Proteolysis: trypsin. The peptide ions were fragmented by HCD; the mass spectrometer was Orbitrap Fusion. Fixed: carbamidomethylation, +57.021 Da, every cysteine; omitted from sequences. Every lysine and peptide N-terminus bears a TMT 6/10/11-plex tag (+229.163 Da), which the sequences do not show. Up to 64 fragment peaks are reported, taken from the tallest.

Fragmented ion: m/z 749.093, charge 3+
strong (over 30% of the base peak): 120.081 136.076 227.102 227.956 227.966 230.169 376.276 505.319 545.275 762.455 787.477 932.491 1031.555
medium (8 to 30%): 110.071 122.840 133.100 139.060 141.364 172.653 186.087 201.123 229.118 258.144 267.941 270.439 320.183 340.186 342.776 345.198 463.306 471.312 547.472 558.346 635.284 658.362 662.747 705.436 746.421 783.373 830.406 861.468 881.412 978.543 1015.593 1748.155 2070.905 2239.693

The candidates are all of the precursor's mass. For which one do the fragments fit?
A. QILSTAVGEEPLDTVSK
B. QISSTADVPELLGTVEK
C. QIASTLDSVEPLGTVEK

Candidate B: QISSTADVPELLGTVEK. The matched b and y ions number 3 for A, 9 for B and 5 for C.

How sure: 0.99
Peak identities:
932.491  b7
230.169  intact tag
376.276  y1
1031.555  b8
505.319  y2
762.455  y5
558.346  b3
340.186  int(PEL)
258.144  int(GTV)
471.312  b2
705.436  y4
746.421  b5